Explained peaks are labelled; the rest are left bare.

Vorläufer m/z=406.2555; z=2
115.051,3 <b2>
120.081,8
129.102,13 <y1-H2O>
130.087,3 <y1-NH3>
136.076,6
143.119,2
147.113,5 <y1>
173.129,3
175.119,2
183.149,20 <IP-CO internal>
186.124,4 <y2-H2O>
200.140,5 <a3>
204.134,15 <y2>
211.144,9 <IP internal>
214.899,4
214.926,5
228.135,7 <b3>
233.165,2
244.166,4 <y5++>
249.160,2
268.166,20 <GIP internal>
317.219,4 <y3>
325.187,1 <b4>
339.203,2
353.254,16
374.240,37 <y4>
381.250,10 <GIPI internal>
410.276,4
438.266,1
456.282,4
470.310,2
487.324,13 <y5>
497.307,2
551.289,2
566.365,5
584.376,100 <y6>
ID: GGIPIGIGK 99%
Calculated monoisotopic mass: 810.4963 Da
Precursor mass error: +0.1 ppm
Matched intensity: 80%
Peptide ends: one end was not made by the enzyme
Order taken from the database: none

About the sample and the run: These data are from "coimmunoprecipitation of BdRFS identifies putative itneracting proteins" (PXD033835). The sample derives from Brachypodium distachyon. Experimental condition: material: leaf; health: healthy; extract: co-immunoprecipitation eluate, in-gel trypsin digest. Digestion was done with trypsin. Measured on Q Exactive HF. Multiply charged fragments may be listed at their singly charged m/z, since the data were charge-deconvoluted.